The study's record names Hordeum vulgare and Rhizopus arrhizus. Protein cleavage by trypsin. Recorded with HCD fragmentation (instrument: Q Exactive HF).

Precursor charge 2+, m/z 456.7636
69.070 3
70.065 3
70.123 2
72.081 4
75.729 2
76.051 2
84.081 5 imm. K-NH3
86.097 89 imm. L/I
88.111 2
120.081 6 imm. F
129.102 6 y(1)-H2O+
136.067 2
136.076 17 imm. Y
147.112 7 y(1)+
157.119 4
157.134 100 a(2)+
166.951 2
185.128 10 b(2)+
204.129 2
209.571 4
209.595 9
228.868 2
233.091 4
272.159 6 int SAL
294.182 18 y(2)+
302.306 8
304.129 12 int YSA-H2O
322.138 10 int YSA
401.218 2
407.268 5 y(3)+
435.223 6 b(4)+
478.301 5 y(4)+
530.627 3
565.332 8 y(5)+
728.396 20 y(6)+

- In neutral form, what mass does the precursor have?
  It is 911.513 Da, since (m/z − 1.00728) × 2 gives that value.

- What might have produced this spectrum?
  AIYSALFK (near certain, 99%)

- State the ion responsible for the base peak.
  The signal at m/z 157.134 is annotated a(2)+: the first 2 residues (AI), charge 1+, minus CO.

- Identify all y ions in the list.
  y1, y2, y3, y4, y5 and y6.

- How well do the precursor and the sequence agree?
  Taking 456.7631 as the calculated m/z, the error equals +1.1 ppm.